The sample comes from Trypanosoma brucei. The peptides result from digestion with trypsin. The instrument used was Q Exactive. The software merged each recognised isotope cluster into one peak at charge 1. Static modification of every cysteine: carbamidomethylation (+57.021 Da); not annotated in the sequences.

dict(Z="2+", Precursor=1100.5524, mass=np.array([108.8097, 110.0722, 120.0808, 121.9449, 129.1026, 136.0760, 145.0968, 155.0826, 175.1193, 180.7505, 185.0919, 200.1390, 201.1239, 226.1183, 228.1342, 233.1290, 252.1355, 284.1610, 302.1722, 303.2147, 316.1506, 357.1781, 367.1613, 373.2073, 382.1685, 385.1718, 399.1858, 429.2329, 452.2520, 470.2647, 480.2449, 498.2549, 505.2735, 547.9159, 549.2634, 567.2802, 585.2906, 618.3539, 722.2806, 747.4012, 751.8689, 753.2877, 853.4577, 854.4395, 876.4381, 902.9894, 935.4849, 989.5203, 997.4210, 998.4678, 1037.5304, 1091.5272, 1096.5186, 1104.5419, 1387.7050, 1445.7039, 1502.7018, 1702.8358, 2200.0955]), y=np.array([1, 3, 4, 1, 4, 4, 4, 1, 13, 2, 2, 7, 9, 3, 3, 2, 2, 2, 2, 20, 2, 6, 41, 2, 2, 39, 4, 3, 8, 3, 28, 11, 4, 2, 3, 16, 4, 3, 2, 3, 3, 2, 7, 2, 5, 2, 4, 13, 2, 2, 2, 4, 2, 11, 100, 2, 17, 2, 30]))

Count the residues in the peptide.
A total of 20 residues.

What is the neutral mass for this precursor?
2199.090 Da [(m/z − 1.00728) × 2].

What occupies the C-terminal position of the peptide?
Arginine, symbol R.

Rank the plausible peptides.
[-17.0265]-QTATLSLDPSVDLEEISDKR (very strong)

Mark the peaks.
{"175.1193": "y1", "185.0919": "a2", "201.1239": "internal-LS", "284.1610": "internal-PSV", "302.1722": "internal-TLS", "303.2147": "y2", "316.1506": "internal-SLD", "357.1781": "a4", "367.1613": "b4-18", "373.2073": "internal-ATLS", "385.1718": "b4", "399.1858": "internal-DPSV", "429.2329": "internal-LSLD", "480.2449": "b5-18", "498.2549": "b5", "505.2735": "y4", "567.2802": "b6-18", "585.2906": "b6", "618.3539": "y5", "747.4012": "y6", "751.8689": "y13^2+", "876.4381": "y7", "989.5203": "y8", "1091.5272": "prec-18^2+", "1104.5419": "y9", "1387.7050": "y12", "1702.8358": "y15", "2200.0955": "prec"}

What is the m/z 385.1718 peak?
Assignment for m/z 385.1718: b4, i.e. the first 4 residues (QTAT), charge 1+.

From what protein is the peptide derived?
Katanin p60 ATPase-containing subunit A1 (KATNA1, Q38CB9), residues 580 to 599.

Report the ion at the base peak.
m/z 1387.7050 is labelled y12, which refers to the last 12 residues (PSVDLEEISDKR), charge 1+.

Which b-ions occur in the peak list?
b4, b5 and b6.